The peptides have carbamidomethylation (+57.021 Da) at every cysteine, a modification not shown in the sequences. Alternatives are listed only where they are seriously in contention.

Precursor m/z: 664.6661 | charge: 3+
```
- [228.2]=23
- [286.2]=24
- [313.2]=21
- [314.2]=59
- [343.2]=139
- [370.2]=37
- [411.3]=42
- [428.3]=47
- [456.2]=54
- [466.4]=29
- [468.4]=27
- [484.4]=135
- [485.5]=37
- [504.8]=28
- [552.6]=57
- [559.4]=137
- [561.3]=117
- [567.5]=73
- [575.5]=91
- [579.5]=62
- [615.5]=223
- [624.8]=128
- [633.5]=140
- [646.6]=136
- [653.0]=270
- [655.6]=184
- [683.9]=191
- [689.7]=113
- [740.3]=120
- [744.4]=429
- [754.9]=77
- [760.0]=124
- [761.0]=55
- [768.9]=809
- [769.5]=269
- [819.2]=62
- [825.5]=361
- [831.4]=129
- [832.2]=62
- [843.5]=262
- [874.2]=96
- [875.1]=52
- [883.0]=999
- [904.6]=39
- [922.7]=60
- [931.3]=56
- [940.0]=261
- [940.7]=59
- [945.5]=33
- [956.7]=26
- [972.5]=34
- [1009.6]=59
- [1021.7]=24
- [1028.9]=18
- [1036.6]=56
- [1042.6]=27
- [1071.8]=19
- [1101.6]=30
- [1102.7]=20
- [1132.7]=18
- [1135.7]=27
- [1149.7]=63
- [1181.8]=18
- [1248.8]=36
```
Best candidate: LNDLGLTGHDIVEMNGQR[Label:13C(6)15N(4)]
Chance of being right: 99%
Close rivals: none
Theoretical neutral mass: 1990.9770 Da; Error: -0.3 ppm; Share of listed intensity explained: 67%; Cleavages seen: 14 of 17; Taxon: Staphylococcus aureus; Observed mass: 1990.976 Da; Residues whose order the peaks leave open: G8-D10, Q17-R18
Assignments:
228.2 b2
313.2 y2
343.2 b3
370.2 y3
456.2 b4
466.4 y4-H2O
484.4 y4
485.5 y4 isotope
575.5 b11++
615.5 y5
633.5 y11++
683.9 y12++
689.7 b13++
740.3 y13++
744.4 y6
760.0 y14-H2O++
768.9 y14++
825.5 y15++
831.4 b16-H2O++
843.5 y7
874.2 y16-H2O++
883.0 y16++
940.0 y17++
956.7 y8
1036.6 b10
1132.7 b11-NH3
1149.7 b11
1248.8 b12

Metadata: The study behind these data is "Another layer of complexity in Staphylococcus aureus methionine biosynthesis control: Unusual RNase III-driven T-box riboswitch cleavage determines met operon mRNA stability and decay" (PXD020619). Biological source: Staphylococcus aureus subsp. aureus str. Newman. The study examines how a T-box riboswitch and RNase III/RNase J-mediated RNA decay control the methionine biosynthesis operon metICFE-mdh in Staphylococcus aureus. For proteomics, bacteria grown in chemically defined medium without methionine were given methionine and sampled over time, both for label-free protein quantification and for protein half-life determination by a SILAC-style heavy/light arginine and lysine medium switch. Recorded for this sample: strain: Newman; material: cells; medium: chemically defined medium without methionine; treatment: methionine addition after methionine deprivation; dose: 10 mM methionine. The protease used was trypsin. Fragment tolerance: 0.5 m/z.